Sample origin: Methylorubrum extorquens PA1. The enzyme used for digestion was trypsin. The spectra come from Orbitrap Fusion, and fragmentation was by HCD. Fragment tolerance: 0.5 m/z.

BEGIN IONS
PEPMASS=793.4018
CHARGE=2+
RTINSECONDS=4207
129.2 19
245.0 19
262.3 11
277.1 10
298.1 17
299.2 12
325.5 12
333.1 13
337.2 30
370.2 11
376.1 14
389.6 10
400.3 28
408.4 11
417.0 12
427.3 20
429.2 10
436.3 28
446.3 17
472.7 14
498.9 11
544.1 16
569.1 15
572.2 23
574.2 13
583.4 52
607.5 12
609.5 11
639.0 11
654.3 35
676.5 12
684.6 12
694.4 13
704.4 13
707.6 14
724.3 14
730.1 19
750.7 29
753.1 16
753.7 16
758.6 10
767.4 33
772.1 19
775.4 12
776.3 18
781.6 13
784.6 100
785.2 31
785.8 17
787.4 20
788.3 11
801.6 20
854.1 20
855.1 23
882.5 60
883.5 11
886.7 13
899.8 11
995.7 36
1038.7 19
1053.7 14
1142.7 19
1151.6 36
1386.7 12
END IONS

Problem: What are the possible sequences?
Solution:
  QADEFIDLAHLASR [99%]

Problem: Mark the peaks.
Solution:
- y2+, 262.3
- b3-NH3+, 298.1
- y3+, 333.1
- b4-NH3+, 427.3
- y4+, 446.3
- y10++, 572.2
- b5-NH3+, 574.2
- y5+, 583.4
- y6+, 654.3
- b6+, 704.4
- y7+, 767.4
- precursor-H2O++, 784.6
- y8+, 882.5
- y8+ isotope, 883.5
- y9+, 995.7
- y10+, 1142.7
- y12+, 1386.7

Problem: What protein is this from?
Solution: NYN domain-containing protein (BK022_10455, A0A1S1P6F0), residues 156 to 169 (shared; other genes: 1).